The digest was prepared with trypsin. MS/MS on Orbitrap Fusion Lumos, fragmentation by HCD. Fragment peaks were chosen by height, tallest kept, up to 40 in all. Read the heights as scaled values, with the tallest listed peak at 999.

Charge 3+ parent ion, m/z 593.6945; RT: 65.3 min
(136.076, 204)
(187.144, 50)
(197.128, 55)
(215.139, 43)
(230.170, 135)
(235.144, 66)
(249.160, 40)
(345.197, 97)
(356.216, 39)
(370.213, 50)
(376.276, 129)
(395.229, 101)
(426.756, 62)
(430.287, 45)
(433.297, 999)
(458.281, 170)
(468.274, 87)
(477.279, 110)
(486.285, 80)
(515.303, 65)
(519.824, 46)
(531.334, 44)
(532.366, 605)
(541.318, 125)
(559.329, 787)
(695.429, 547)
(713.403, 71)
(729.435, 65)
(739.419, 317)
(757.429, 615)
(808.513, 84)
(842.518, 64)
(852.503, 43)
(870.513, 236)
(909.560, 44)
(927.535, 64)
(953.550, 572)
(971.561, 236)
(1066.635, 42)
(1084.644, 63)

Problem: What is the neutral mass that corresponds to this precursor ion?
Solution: Multiplying (m/z − 1.00728) by 3 gives a neutral mass of 1778.062 Da.

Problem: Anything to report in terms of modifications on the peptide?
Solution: The answer is yes: a TMT 6/10/11-plex tag on the N-terminus and a TMT 6/10/11-plex tag on K12.

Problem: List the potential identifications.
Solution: [TMT6plex]-DITPTLTLYVGK[TMT6plex]
How sure: 0.99
Close rivals: none in contention

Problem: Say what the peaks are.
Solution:
376.276  y1+ +K[TMT6plex]
433.297  y2+ +G
532.366  y3+ +V
695.429  y4+ +Y
808.513  y5+ +L
909.560  y6+ +T
345.197  b1+ +[TMT6plex]-D
458.281  b2+ +I
559.329  b3+ +T
757.429  b5+ +PT
870.513  b6+ +L
971.561  b7+ +T
1084.644  b8+ +L
541.318  b3-H2O+
739.419  b5-H2O+
852.503  b6-H2O+
953.550  b7-H2O+
1066.635  b8-H2O+
430.287  a2+
531.334  a3+
729.435  a5+
842.518  a6+
187.144  internal IT-CO
197.128  internal IT-H2O
215.139  internal IT
136.076  imm(Y)
230.170  cleaved tag